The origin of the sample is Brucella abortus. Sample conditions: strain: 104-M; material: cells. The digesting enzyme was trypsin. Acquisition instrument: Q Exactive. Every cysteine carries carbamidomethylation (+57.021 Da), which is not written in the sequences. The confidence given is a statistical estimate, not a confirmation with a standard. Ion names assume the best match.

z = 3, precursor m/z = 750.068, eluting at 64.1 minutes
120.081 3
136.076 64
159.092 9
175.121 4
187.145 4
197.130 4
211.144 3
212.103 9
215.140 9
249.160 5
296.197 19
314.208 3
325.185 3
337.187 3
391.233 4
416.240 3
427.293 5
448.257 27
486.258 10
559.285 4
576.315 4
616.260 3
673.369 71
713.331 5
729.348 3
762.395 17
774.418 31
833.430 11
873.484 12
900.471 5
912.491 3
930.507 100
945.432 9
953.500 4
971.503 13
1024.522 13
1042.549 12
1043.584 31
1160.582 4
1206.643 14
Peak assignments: y3 at 391.23, y4 at 448.26, y5 at 576.32, y6 at 673.37, y6 2+ at 337.19, y7 at 774.42, y8 at 873.48, y9 at 930.51, y10 at 1043.58, y11 at 1206.64, b2 at 215.14, b3 at 314.21, b4 at 427.29, b8 at 900.47, b9 at 971.50, b10 at 1042.55, y5-NH3 at 559.29, y9-H2O at 912.49, b2-H2O at 197.13, b3-H2O at 296.20, b9-H2O at 953.50, b10-H2O at 1024.52, a2 at 187.15, imm. F at 120.08, imm. Y at 136.08
Match: LTVLSEEQAAYIGVTPQGPFK (confidence 99%)
Modified residues: none
Calculated mass: 2247.1787 Da
Cleavages seen: 14 of 20
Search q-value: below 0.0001
Taxon: Brucella abortus
Neutral mass: 2247.182 Da